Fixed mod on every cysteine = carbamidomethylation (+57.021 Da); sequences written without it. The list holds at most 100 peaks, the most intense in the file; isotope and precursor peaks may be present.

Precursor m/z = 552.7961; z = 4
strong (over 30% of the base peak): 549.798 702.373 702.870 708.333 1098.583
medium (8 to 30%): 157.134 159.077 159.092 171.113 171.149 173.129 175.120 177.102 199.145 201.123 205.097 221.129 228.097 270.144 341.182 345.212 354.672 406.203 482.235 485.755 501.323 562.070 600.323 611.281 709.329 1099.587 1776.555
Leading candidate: ASSLLYGLGFTPDEQKRPTK
Reliability: very likely
PTMs: none; Elemental formula: C99H158N26O31; Precursor mass error: -1.5 ppm; Matched intensity: 62%; Protein: ABC transporter domain-containing protein (abcf-3, Q20306); Position in protein: 312-331; Organism: Caenorhabditis elegans; Measured neutral mass: 2207.155 Da; Order taken from the database: A1-S2, S3-L8, G9-F10, P12-K16, P18-K20
Peak identities: 345.212 = y3, 501.323 = y4, 1098.583 = y9, 549.798 = y9++, 600.323 = y10++, 702.373 = y12++, 159.077 = b2, 228.097 = b3-H2O, 341.182 = b4-H2O, 171.113 = internal GL, 173.129 = internal SL-CO, 177.102 = internal GF-CO, 201.123 = internal SL, 205.097 = internal GF, 702.870 = y12++ iso1, 1099.587 = y9 iso1

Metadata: The sample under study is from Caenorhabditis elegans. The study asks how C. elegans encodes a learned salt concentration, and seeks neuronal targets of the kinase PKC-1. Neuron-specific proteins were biotinylated by pan-neuronal TurboID and enriched with streptavidin. Total and phosphopeptide profiles were then compared between pkc-1 loss-of-function mutants and worms expressing gain-of-function pkc-1 pan-neuronally, in triplicate. Proteolysis: trypsin. Spectra were recorded on Q Exactive HF using HCD fragmentation.